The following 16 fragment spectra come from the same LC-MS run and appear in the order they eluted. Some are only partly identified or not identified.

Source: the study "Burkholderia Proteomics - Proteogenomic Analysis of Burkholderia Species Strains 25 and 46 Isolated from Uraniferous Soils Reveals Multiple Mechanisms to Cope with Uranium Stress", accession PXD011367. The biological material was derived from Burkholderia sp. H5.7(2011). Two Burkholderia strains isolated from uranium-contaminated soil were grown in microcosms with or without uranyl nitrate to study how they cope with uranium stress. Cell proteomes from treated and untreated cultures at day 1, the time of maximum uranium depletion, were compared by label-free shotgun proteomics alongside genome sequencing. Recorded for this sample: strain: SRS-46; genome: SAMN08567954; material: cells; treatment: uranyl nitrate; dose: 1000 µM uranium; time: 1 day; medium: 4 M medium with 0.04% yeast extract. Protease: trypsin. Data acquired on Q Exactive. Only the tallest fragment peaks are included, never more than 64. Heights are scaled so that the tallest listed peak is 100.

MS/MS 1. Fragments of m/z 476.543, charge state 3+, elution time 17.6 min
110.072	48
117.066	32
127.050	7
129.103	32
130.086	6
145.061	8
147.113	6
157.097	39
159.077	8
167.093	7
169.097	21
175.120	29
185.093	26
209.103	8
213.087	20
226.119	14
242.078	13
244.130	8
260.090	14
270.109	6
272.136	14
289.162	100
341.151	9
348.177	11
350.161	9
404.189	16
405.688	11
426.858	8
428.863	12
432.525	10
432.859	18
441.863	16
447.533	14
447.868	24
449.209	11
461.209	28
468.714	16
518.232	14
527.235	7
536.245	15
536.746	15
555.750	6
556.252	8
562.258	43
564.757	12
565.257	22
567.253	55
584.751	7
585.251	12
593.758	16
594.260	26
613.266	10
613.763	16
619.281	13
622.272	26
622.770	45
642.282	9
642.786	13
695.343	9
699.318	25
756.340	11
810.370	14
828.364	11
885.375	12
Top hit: SPDGSVE(+57.02)HTGDNR [0.35] / (+57.02)-SPDGSVEHTGDNR [0.25] / SPD(+57.02)GSVEHTGDNR [0.05]
The peaks do not settle the modification site.
Precursor neutral mass: 1426.607 Da
Matched peaks for the first candidate:
- Imm-H, 110.07
- internal GS-CO, 117.07
- internal GS-H2O, 127.05
- internal GS, 145.06
- a2, 157.10
- internal TG, 159.08
- y1, 175.12
- b2, 185.09
- internal PD, 213.09
- internal GSV-H2O, 226.12
- internal DGS-H2O, 242.08
- internal GSV, 244.13
- internal DGS, 260.09
- internal PDG, 270.11
- y2-NH3, 272.14
- y2, 289.16
- y6++, 350.16
- y3, 404.19
- y12+++, 447.53
- y4, 461.21
- y9-H2O++, 527.24
- y9++, 536.25
- y9++ isotope, 536.75
- y10-H2O++, 555.75
- y10-H2O++ isotope, 556.25
- y5, 562.26
- y10++, 564.76
- y11-H2O++, 613.27
- y11-NH3++, 613.76
- y11++, 622.27
- y6, 699.32
- y7, 885.38

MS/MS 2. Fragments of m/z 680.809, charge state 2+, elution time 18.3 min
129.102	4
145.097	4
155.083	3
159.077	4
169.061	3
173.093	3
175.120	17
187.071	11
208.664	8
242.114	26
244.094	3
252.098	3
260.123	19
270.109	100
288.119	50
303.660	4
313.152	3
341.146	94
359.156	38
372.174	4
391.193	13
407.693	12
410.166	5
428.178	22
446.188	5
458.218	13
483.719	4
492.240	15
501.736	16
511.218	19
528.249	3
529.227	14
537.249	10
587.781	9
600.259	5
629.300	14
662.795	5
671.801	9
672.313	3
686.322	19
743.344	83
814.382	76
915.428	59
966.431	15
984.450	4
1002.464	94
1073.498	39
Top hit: (+27.99)-SATASTAGGHTSER [0.85]
PTMs: formylation on the N-terminus
Monoisotopic mass: 1359.6015 Da
Precursor neutral mass: 1359.603 Da
Order not shown by the fragments: S1-A2
Matched peaks:
- internal AT-CO, 145.10
- internal AT-H2O, 155.08
- a2, 159.08
- b2-H2O, 169.06
- internal AT, 173.09
- y1, 175.12
- b2, 187.07
- a3, 260.12
- b3-H2O, 270.11
- b3, 288.12
- b4-H2O, 341.15
- b4, 359.16
- y7++, 372.17
- y3, 391.19
- y8++, 407.69
- b5-H2O, 428.18
- b5, 446.19
- y9++, 458.22
- y4, 492.24
- y10++, 501.74
- y11-H2O++, 528.25
- b12++, 529.23
- y11++, 537.25
- y12++, 587.78
- b7-H2O, 600.26
- y5, 629.30
- precursor-H2O++, 671.80
- y6, 686.32
- y7, 743.34
- y8, 814.38
- y9, 915.43
- y10-H2O, 984.45
- y10, 1002.46
- y11, 1073.50

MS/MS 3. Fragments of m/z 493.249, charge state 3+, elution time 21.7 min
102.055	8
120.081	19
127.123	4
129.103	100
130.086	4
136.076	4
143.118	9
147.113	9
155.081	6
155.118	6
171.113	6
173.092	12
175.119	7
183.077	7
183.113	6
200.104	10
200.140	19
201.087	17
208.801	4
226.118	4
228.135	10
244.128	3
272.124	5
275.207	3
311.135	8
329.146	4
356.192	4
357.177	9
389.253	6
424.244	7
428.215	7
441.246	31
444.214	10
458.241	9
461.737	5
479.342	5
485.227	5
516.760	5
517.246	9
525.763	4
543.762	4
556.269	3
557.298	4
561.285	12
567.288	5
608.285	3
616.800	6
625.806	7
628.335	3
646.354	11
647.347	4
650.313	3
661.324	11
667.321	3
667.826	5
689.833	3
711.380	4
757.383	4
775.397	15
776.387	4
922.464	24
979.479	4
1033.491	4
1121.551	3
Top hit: (+57.02)-VAEAQFEEQNKK [0.70]
Precursor neutral mass: 1476.725 Da
Matched peaks:
- Imm-E, 102.06
- Imm-F, 120.08
- a1, 129.10
- y1-NH3, 130.09
- y1, 147.11
- internal AE-CO, 173.09
- internal AE-H2O, 183.08
- internal AQ, 200.10
- a2, 200.14
- internal AE, 201.09
- b2, 228.14
- internal AEA, 272.12
- y2, 275.21
- internal EAQ-H2O, 311.14
- internal EAQ, 329.15
- b3, 357.18
- y3, 389.25
- b4, 428.22
- y7++, 461.74
- y8-H2O++, 516.76
- y8++, 525.76
- b5, 556.27
- y9++, 561.29
- y10-H2O++, 616.80
- y10++, 625.81
- y5, 646.35
- y11++, 661.32
- y6-H2O, 757.38
- y6, 775.40
- y7, 922.46
- y8-NH3, 1033.49
- y9, 1121.55

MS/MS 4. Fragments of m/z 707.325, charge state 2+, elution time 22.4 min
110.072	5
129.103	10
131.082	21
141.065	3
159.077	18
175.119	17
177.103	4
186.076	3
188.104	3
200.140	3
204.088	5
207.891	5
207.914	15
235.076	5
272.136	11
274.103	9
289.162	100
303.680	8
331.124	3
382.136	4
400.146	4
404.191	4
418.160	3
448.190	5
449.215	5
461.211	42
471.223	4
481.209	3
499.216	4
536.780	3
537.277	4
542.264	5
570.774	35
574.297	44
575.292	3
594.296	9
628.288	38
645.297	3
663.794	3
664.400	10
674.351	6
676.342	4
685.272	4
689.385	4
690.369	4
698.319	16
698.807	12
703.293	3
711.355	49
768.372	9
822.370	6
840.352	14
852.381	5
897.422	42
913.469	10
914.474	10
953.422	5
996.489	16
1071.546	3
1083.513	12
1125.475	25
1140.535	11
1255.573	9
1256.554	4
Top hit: SADGSVE(+57.02)HLGDNR [0.75]
Precursor neutral mass: 1412.635 Da
Matched peaks:
- Imm-H, 110.07
- a2, 131.08
- b2-H2O, 141.07
- b2, 159.08
- y1, 175.12
- y2-NH3, 272.14
- b3, 274.10
- y2, 289.16
- b4, 331.12
- b5-H2O, 400.15
- y3, 404.19
- b5, 418.16
- y7++, 449.22
- y4, 461.21
- b6-H2O, 499.22
- y9++, 542.26
- y10++, 570.77
- y5, 574.30
- y11++, 628.29
- b7-H2O, 685.27
- precursor-H2O++, 698.32
- precursor-NH3++, 698.81
- b7, 703.29
- y6, 711.36
- b8, 840.35
- y7, 897.42
- b9, 953.42
- y8, 996.49
- y9, 1083.51
- b11, 1125.48
- y10, 1140.54
- y11, 1255.57

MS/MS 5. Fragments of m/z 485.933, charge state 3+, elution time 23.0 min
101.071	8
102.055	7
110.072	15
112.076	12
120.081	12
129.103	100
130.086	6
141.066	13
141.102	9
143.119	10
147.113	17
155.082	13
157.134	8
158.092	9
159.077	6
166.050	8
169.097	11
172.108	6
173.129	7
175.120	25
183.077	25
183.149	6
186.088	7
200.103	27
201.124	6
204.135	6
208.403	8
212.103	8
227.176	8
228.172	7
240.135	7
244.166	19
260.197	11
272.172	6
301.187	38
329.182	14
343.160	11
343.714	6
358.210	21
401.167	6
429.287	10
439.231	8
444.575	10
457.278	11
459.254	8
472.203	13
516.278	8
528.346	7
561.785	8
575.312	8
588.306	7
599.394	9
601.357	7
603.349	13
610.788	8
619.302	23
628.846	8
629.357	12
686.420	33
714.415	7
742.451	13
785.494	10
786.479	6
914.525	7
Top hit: AQADK(+27.99)EVSAVKPGK [0.85]
PTMs: formylation on K5
Monoisotopic mass: 1454.7729 Da
Precursor neutral mass: 1454.777 Da
Order not shown by the fragments: A1-Q2, A3-K5
Matched peaks:
- Imm-Q, 101.07
- Imm-E, 102.06
- y1-H2O, 129.10
- y1-NH3, 130.09
- y1, 147.11
- a2, 172.11
- b2-NH3, 183.08
- b2, 200.10
- y2, 204.14
- y3, 301.19
- internal ADK(+27.99), 343.16
- y7++, 343.71
- internal DK(+27.99)E, 401.17
- y4, 429.29
- internal ADK(+27.99)E, 472.20
- y5, 528.35
- y6, 599.39
- y12++, 628.85
- y7, 686.42
- y8, 785.49
- y9, 914.53

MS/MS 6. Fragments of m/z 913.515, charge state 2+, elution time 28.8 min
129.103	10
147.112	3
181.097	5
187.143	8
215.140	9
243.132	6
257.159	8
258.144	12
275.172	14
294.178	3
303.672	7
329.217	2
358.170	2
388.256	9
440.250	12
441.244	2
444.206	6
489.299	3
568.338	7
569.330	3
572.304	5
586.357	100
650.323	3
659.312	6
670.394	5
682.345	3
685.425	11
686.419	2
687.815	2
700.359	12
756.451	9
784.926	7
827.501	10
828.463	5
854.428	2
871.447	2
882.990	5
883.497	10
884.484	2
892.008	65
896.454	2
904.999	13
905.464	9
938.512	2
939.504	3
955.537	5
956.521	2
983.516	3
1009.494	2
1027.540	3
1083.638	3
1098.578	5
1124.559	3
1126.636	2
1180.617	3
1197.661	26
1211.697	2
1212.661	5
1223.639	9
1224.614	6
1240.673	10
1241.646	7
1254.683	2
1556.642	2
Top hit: TLNDKQK(+43.01)QAAVPTLQK [0.85]
PTMs: carbamylation on K7
Monoisotopic mass: 1825.0058 Da
Precursor neutral mass: 1825.015 Da
Order not shown by the fragments: T1-L2, N3-D4
Matched peaks:
- y1-H2O, 129.10
- y1, 147.11
- a2, 187.14
- b2, 215.14
- y2-H2O, 257.16
- y2-NH3, 258.14
- y2, 275.17
- internal NDK, 358.17
- y3, 388.26
- internal PTLQ, 440.25
- b4, 444.21
- y4, 489.30
- y5-H2O, 568.34
- y5-NH3, 569.33
- b5, 572.30
- y5, 586.36
- b6-H2O, 682.35
- y6, 685.43
- b6, 700.36
- y7, 756.45
- y8, 827.50
- b7-NH3, 854.43
- b7, 871.45
- precursor-NH3++, 905.00
- y9-NH3, 938.51
- b10-NH3, 1124.56
- y10, 1126.64
- b11-NH3, 1223.64
- b11, 1240.67

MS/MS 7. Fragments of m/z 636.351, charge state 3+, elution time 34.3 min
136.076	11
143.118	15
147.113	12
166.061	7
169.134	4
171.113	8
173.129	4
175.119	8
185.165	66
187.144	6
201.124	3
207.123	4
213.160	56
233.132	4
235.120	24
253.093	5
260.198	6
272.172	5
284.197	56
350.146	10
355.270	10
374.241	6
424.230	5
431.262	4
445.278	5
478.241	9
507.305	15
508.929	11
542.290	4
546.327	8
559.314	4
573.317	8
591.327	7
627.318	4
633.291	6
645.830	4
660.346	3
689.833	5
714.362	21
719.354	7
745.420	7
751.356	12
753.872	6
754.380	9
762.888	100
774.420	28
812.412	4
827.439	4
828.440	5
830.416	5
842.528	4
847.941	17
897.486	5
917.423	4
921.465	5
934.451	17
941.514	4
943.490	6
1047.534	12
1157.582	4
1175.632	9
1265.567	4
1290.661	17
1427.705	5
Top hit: LVAVPHDK(+14.02)VC(+57.02)PMTANLK [0.45] / LVAVPHD(+14.02)KVC(+57.02)PMTANLK [0.20]
The peaks do not settle the modification site.
Precursor neutral mass: 1906.031 Da
Matched peaks for the first candidate:
- internal VA-CO, 143.12
- y1, 147.11
- internal VA, 171.11
- a2, 185.17
- internal PH-CO, 207.12
- b2, 213.16
- internal PH, 235.12
- internal HD, 253.09
- y2, 260.20
- b3, 284.20
- internal PHD, 350.15
- y3, 374.24
- y4, 445.28
- y5, 546.33
- internal PHDK(+14.02)V, 591.33
- y11++, 645.83
- y6-NH3, 660.35
- y12++, 714.36
- internal PHDK(+14.02)VC(+57.02), 751.36
- y13-NH3++, 754.38
- y13++, 762.89
- y7, 774.42
- y15++, 847.94
- y8-NH3, 917.42
- y8, 934.45
- y10, 1175.63
- y11, 1290.66
- y12, 1427.71

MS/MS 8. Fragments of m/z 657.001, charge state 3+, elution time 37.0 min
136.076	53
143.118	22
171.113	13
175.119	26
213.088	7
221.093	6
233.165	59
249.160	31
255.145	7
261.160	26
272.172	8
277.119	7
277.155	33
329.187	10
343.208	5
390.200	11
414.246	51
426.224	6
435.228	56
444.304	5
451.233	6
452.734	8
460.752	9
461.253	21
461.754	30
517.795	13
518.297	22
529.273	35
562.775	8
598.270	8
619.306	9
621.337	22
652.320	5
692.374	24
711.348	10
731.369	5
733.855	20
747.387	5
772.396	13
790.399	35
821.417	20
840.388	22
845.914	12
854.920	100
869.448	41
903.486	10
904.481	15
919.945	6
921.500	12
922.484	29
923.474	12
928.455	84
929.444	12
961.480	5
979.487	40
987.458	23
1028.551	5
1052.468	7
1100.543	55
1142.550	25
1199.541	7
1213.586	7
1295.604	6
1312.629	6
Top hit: no reliable match
Precursor neutral mass: 1967.981 Da

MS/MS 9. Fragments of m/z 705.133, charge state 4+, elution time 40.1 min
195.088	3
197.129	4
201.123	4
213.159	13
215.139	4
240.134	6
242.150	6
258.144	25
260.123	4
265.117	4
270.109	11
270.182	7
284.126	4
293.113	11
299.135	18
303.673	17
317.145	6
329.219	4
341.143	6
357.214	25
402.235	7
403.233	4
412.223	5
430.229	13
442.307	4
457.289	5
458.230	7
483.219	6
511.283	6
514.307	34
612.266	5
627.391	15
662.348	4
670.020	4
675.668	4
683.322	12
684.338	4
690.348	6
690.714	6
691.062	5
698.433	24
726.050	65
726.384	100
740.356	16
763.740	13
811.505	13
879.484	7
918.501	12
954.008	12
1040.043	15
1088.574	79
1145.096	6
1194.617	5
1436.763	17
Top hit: TASGIVIPD(+57.02)AAAEKPDQGEVLAIGPGKR [0.85]
PTMs: carbamidomethylation on D9
Monoisotopic mass: 2816.5032 Da
Precursor neutral mass: 2816.503 Da
Order not shown by the fragments: T1-S3, A11-K14, P15-V20, P25-R28
Matched peaks:
- internal IV, 213.16
- internal EK-H2O, 240.13
- internal AIG, 242.15
- internal EK, 258.14
- b3, 260.12
- internal PD(+57.02), 270.11
- internal GIV, 270.18
- b4-H2O, 299.14
- b4, 317.15
- internal PD(+57.02)A, 341.14
- internal SGIV, 357.21
- a5, 402.24
- b5-H2O, 412.22
- b5, 430.23
- y4, 457.29
- internal PD(+57.02)AAA, 483.22
- b6-H2O, 511.28
- y5, 514.31
- y6, 627.39
- y7, 698.43
- y21+++, 726.05
- y21+++ isotope, 726.38
- y22+++, 763.74
- y8, 811.51
- y18++, 918.50
- y19++, 954.01
- y20++, 1040.04
- y21++, 1088.57
- y22++, 1145.10
- y14, 1436.76

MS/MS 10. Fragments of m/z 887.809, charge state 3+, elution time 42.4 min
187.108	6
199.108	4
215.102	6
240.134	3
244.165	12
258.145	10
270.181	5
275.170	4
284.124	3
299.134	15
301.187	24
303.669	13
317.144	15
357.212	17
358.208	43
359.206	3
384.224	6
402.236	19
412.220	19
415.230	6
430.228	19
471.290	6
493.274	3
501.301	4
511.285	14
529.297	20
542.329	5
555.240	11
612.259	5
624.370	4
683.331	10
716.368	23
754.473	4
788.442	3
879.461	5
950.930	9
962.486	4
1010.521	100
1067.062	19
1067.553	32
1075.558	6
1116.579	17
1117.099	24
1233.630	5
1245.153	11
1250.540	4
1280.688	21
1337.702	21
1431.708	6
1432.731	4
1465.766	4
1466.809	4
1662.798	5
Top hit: TASGIVIPDAAAEKPDQGE(+57.02)VLAIGPGK [0.15] / TASGIVIPDAAAEKPD(+57.02)QGEVLAIGPGK [0.10] / TASGIVIPDAAAE(+57.02)KPDQGEVLAIGPGK [0.05] / TASGIVIPD(+57.02)AAAEKPDQGEVLAIGPGK [0.05]
The peaks do not settle the modification site.
Precursor neutral mass: 2660.405 Da
Matched peaks for the first candidate:
- y2-NH3, 187.11
- internal EK-H2O, 240.13
- internal EK, 258.15
- internal GIV, 270.18
- internal PDA, 284.12
- b4-H2O, 299.13
- y3, 301.19
- b4, 317.14
- internal SGIV, 357.21
- y4, 358.21
- a5, 402.24
- b5-H2O, 412.22
- b5, 430.23
- y5, 471.29
- a6, 501.30
- b6-H2O, 511.29
- b6, 529.30
- y6, 542.33
- internal PDAAAE, 555.24
- b7-H2O, 624.37
- y8, 754.47
- y20++, 1010.52
- y21++, 1067.06
- y22++, 1116.58
- y25++, 1245.15
- y26++, 1280.69
- y13, 1337.70

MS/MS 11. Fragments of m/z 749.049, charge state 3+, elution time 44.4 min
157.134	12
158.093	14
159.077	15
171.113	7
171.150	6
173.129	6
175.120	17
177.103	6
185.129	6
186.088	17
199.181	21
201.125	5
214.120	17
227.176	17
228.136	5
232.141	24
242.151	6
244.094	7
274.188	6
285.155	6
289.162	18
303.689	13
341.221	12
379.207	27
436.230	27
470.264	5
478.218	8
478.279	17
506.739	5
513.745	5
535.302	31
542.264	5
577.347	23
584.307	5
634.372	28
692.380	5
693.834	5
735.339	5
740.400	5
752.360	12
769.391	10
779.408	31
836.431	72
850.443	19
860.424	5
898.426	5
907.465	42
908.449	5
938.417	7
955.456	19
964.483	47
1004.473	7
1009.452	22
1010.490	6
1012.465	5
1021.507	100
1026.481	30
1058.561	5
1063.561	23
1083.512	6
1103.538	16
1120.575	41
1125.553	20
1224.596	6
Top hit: LLNENGQEGAVVNASD(+57.02)VVFGR [0.50]
Precursor neutral mass: 2244.125 Da
Matched peaks:
- y1-NH3, 158.09
- internal AS, 159.08
- internal AV, 171.11
- y1, 175.12
- internal GQ, 186.09
- a2, 199.18
- internal VN, 214.12
- b2, 227.18
- internal LN, 228.14
- y2, 232.14
- internal NE, 244.09
- internal VNA, 285.16
- b3, 341.22
- y3, 379.21
- b4, 470.26
- y4, 478.28
- y5, 577.35
- b5, 584.31
- b7-NH3, 752.36
- b7, 769.39
- y7, 836.43
- b8, 898.43
- y8, 907.47
- b9-NH3, 938.42
- b9, 955.46
- y9-NH3, 1004.47
- b10-NH3, 1009.45
- y9, 1021.51
- b10, 1026.48
- y10-NH3, 1103.54
- y10, 1120.58
- b11, 1125.55

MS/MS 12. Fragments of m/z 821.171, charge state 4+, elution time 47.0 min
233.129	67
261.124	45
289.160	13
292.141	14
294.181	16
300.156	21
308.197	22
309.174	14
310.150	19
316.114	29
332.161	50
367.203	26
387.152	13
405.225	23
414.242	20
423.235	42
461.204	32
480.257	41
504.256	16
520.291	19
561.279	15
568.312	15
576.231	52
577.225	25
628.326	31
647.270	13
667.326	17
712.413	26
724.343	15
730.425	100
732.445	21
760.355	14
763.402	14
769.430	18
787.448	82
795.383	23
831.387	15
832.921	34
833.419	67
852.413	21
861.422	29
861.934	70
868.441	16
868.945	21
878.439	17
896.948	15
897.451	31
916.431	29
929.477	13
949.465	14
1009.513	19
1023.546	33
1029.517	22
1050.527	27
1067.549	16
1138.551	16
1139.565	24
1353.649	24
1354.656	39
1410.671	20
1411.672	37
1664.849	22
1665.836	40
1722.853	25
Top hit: unknown
Precursor neutral mass: 3280.655 Da

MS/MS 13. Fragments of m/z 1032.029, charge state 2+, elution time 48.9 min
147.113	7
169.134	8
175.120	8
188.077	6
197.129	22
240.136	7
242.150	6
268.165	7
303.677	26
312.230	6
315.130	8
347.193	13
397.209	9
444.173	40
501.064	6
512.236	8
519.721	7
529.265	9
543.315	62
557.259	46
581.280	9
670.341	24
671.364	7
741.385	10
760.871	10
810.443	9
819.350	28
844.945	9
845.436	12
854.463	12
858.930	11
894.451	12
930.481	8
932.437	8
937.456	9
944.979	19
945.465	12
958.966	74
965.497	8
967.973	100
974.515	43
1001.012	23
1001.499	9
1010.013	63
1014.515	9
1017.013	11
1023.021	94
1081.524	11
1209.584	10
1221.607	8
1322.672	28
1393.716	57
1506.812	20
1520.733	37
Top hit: unassigned
Precursor neutral mass: 2062.043 Da

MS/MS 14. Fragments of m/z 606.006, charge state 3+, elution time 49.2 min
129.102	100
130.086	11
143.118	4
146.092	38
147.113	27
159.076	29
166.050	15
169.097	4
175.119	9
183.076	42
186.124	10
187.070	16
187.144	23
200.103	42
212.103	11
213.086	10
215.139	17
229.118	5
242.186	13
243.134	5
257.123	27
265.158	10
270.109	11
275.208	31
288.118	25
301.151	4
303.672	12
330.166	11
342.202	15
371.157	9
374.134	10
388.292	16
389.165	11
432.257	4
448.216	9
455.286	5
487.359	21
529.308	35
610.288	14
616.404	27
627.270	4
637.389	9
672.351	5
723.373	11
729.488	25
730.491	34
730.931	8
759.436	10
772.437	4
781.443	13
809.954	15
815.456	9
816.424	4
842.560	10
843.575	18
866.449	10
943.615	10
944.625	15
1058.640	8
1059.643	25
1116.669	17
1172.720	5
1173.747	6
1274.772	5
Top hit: AQTGE(+57.02)TLDTLLEVIKK [0.65]
Precursor neutral mass: 1814.996 Da
Matched peaks:
- y1-H2O, 129.10
- y1-NH3, 130.09
- y1, 147.11
- b2-NH3, 183.08
- b2, 200.10
- y2, 275.21
- b3, 301.15
- internal TLD, 330.17
- internal LEV, 342.20
- y3, 388.29
- internal LLEV, 455.29
- y4, 487.36
- y5, 616.40
- b6-H2O, 627.27
- y6, 729.49
- y7, 842.56
- y8, 943.62
- y9, 1058.64

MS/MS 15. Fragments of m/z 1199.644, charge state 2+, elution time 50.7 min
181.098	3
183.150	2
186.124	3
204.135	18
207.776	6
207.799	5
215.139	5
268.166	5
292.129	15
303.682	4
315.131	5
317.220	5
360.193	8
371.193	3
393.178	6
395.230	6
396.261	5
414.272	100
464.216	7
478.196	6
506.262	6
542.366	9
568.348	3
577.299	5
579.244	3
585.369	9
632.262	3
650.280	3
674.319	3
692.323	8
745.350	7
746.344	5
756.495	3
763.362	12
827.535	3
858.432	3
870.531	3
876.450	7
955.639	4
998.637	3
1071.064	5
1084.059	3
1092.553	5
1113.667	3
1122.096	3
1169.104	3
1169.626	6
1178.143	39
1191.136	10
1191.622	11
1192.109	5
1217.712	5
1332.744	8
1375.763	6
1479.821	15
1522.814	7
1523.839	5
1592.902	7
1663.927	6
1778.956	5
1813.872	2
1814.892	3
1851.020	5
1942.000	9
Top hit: ITYQADALFDFDK(+43.01)ATLKPLGK [0.80]
Precursor neutral mass: 2397.273 Da
Matched peaks:
- y2-H2O, 186.12
- y2, 204.14
- b2, 215.14
- internal PLG, 268.17
- internal YQ, 292.13
- internal QAD, 315.13
- y3, 317.22
- b3-H2O, 360.19
- internal ADAL, 371.19
- internal TYQ, 393.18
- y4-H2O, 396.26
- y4, 414.27
- internal TYQA, 464.22
- internal YQAD, 478.20
- b4, 506.26
- y5, 542.37
- b5, 577.30
- b6-H2O, 674.32
- b6, 692.32
- b7-H2O, 745.35
- b7-NH3, 746.34
- y7, 756.50
- b7, 763.36
- y8, 827.54
- b8-H2O, 858.43
- b8, 876.45
- y9, 998.64
- y19-NH3++, 1084.06
- y10, 1113.67
- precursor-NH3++, 1191.14
- y12, 1375.76
- y13, 1522.81

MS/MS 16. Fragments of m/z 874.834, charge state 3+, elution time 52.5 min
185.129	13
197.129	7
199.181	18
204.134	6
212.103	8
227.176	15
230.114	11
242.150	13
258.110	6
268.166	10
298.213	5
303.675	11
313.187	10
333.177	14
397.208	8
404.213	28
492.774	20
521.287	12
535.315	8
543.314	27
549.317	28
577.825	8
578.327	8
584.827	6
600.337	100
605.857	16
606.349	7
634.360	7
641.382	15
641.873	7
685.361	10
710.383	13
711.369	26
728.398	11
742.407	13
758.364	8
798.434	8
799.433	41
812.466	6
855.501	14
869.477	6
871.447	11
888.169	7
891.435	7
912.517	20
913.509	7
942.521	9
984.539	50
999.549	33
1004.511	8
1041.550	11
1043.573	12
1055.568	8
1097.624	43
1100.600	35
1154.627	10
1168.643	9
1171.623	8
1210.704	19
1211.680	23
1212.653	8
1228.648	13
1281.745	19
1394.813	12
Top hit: LLSVKDAQELIALQASLTQPVAE(+57.02)K [0.55] / LLSVKDAQELIALQASLTQPVAEK(+57.02) [0.20]
The peaks do not settle the modification site.
Precursor neutral mass: 2621.480 Da
Matched peaks for the first candidate:
- internal IA, 185.13
- internal PV, 197.13
- a2, 199.18
- internal TQ-H2O, 212.10
- b2, 227.18
- internal TQ, 230.11
- internal LQ, 242.15
- internal QE, 258.11
- internal PVA, 268.17
- internal LIA, 298.21
- internal ALQ, 313.19
- y2, 333.18
- y3, 404.21
- b9++, 492.77
- b10++, 549.32
- y5, 600.34
- b11++, 605.86
- b12++, 641.38
- y6-H2O, 710.38
- y6-NH3, 711.37
- y6, 728.40
- b8, 855.50
- y8, 942.52
- b9, 984.54
- y19++, 1041.55
- b10, 1097.62
- y10, 1100.60
- b11, 1210.70
- y11, 1228.65
- b12, 1281.75
- b13, 1394.81